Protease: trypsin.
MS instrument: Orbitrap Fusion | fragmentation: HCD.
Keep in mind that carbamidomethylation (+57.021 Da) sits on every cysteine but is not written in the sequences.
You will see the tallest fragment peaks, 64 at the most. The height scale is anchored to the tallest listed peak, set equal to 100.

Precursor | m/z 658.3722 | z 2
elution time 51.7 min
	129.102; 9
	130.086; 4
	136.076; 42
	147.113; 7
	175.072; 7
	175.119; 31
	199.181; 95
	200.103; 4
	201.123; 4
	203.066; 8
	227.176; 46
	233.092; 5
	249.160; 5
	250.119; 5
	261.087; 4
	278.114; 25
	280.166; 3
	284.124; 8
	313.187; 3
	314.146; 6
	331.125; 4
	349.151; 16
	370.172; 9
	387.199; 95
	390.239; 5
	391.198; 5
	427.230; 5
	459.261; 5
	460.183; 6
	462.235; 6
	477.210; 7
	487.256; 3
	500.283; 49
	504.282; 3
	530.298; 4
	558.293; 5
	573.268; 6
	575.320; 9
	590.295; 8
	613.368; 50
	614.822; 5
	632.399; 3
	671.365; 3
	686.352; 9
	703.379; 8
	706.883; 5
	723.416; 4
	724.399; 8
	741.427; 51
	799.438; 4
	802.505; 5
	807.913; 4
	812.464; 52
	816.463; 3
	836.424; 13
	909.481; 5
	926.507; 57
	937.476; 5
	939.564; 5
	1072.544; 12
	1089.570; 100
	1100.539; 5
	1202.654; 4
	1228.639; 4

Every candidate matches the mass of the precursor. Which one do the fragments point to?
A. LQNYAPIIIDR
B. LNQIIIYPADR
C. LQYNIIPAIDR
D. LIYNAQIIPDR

Best fit: D
Matched b and y ions by option: 3 for A, 2 for B, 2 for C and 15 for D.

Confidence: very strong
Peak annotations: 136.08 -> immonium Y; 175.12 -> y1; 199.18 -> a2; 200.10 -> int. AQ; 227.18 -> b2; 250.12 -> int. YN-CO; 278.11 -> int. YN; 313.19 -> int. AQI; 314.15 -> int. NAQ; 349.15 -> int. YNA; 370.17 -> y3-NH3; 387.20 -> y3; 390.24 -> b3; 391.20 -> int. IYN; 427.23 -> int. NAQI; 462.24 -> int. IYNA; 477.21 -> int. YNAQ; 487.26 -> b4-NH3; 500.28 -> y4; 504.28 -> b4; 558.29 -> b5-NH3; 575.32 -> b5; 613.37 -> y5; 686.35 -> b6-NH3; 703.38 -> b6; 723.42 -> y6-H2O; 724.40 -> y6-NH3; 741.43 -> y6; 799.44 -> b7-NH3; 812.46 -> y7; 816.46 -> b7; 909.48 -> y8-NH3; 926.51 -> y8; 1072.54 -> y9-NH3; 1089.57 -> y9; 1202.65 -> y10